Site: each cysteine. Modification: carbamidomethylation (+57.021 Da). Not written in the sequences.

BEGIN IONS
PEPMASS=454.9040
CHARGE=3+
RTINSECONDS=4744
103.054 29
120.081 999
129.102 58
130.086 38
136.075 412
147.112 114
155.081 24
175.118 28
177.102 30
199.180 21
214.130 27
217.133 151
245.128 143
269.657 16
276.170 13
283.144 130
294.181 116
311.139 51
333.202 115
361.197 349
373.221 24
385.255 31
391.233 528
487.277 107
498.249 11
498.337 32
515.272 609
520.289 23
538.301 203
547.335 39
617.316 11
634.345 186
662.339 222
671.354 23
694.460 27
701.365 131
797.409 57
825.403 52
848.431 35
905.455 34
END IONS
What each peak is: [(120.081, "Imm-F"), (129.102, "y(1)-H2O+"), (130.086, "y(1)-NH3+"), (136.075, "Imm-Y"), (147.112, "y(1)+"), (155.081, "PG internal"), (214.130, "b(2)+"), (217.133, "FP-CO internal"), (245.128, "FP internal"), (269.657, "y(4)++"), (276.170, "y(2)-H2O+"), (283.144, "FY-CO internal"), (294.181, "y(2)+"), (311.139, "FY internal"), (333.202, "a(3)+"), (361.197, "b(3)+"), (373.221, "y(3)-H2O+"), (391.233, "y(3)+"), (487.277, "a(5)+"), (498.249, "b(5)-NH3+"), (515.272, "b(5)+"), (520.289, "y(4)-H2O+"), (538.301, "y(4)+"), (634.345, "a(6)+"), (662.339, "b(6)+"), (701.365, "y(5)+"), (797.409, "a(7)+"), (825.403, "b(7)+"), (848.431, "y(6)+"), (905.455, "y(7)+")]
Proposed sequence: RGFPGFYFPFK
Certainty: 0.99
Mods: none
Molecular formula: C71H91N15O13
Cleavages seen: 9 of 10
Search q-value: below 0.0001
Protein match: Sodium/potassium-transporting ATPase subunit beta-2 (100120521, A0A7M7G561)
Protein positions: 251-261
Organism: Nasonia vitripennis
Observed mass: 1361.690 Da

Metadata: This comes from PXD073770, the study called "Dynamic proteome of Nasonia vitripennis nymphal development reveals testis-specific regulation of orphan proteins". Sample species: Nasonia vitripennis. The proteins were cleaved with trypsin. Data were collected on Q Exactive HF.